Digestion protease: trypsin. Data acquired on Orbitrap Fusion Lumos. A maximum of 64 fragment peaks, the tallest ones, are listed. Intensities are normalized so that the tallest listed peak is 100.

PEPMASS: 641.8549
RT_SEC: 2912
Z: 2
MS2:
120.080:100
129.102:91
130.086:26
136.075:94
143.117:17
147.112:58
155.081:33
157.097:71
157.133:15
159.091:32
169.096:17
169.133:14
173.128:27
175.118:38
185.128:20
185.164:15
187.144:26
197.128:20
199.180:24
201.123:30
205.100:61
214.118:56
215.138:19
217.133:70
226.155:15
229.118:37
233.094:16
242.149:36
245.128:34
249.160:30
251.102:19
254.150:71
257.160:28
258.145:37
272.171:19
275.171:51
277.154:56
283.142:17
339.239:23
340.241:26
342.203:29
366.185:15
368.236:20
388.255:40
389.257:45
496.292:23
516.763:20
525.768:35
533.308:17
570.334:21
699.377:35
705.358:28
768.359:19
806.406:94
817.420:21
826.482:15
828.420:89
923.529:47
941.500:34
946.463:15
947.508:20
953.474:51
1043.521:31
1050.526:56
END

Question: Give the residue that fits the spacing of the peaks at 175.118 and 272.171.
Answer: The step is 97.053; proline (P) has residue mass 97.053 and matches it.

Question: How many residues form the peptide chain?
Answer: Residue count: 11.

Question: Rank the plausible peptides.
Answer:
1) LDLIEEAVQPR [very high, 99%]

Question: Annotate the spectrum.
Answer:
ion	m/z
y1	175.12
a2	201.12
b2	229.12
y2	272.17
y5-NH3^2+	277.15
b3	342.20
y5	570.33
y6	699.38
y7	828.42
y8	941.50

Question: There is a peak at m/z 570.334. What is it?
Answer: At m/z 570.334: y5, corresponding to the last 5 residues (AVQPR), charge 1+.

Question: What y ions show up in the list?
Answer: y1, y2, y5, y6, y7 and y8.

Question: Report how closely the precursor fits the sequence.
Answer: That is an error of +1.9 ppm, since the calculated m/z is 641.8537.